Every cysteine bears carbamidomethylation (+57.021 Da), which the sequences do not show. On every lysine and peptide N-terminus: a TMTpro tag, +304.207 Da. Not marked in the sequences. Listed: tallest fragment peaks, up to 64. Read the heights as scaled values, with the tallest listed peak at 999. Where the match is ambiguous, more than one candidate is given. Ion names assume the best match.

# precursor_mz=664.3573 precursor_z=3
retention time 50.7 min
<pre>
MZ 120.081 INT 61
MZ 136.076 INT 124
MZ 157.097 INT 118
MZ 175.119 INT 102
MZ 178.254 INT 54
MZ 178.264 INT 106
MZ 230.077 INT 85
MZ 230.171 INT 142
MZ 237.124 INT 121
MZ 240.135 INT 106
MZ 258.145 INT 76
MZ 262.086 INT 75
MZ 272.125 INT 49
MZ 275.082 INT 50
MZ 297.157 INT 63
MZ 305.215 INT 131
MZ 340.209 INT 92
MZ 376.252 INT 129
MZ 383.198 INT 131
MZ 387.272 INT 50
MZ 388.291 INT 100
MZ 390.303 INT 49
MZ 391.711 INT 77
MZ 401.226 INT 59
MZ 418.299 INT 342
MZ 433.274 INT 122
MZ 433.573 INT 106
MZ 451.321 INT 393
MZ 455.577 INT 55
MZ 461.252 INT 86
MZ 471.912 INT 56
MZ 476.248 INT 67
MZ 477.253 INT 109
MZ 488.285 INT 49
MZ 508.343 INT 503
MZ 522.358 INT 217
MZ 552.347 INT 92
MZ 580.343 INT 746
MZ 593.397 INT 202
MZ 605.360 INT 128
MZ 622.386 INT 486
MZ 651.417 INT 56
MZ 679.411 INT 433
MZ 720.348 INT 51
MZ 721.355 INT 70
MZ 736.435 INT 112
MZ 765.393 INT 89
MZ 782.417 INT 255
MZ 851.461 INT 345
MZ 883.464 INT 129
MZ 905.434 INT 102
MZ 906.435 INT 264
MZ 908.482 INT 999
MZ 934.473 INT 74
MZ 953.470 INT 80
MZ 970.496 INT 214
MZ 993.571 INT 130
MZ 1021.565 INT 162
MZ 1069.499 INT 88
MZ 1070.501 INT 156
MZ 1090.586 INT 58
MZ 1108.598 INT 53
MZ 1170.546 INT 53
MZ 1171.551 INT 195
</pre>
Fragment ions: 451.321: y1 +K | 508.343: y2 +G | 622.386: y3 +N | 782.417: y4 +C | 391.711: y4++ | 883.464: y5 +T | 970.496: y6 +S | 376.252: b1 +A | 433.274: b2 +G | 580.343: b3 +F | 679.411: b4 +V | 736.435: b5 +G | 851.461: b6 +D | 908.482: b7 +G | 1021.565: b8 +I | 1108.598: b9 +S | 605.360: y3-NH3 | 765.393: y4-NH3 | 383.198: y4-NH3++ | 953.470: y6-NH3 | 1090.586: b9-H2O | 552.347: a3 | 651.417: a4 | 993.571: a8 | 157.097: int VG | 230.077: int GDG | 240.135: int GIS-H2O | 258.145: int GIS | 262.086: int TC | 272.125: int VGD | 275.082: int CN | 120.081: imm. F | 305.215: intact tag
Leading candidate: AGFVGDGISTCNGK
Conf.: 99%
Could also be: nothing close
Theoretical neutral mass: 1990.0439 Da | Precursor error: +3.1 ppm | Matched intensity: 66% | Backbone bonds with an ion: 13 of 13 | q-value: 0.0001 | Neutral mass: 1990.050 Da

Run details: This sample is of Mus musculus origin. Sample conditions: material: heart. Proteins were cut into peptides with trypsin. MS/MS on Orbitrap Fusion Lumos, fragmentation by HCD.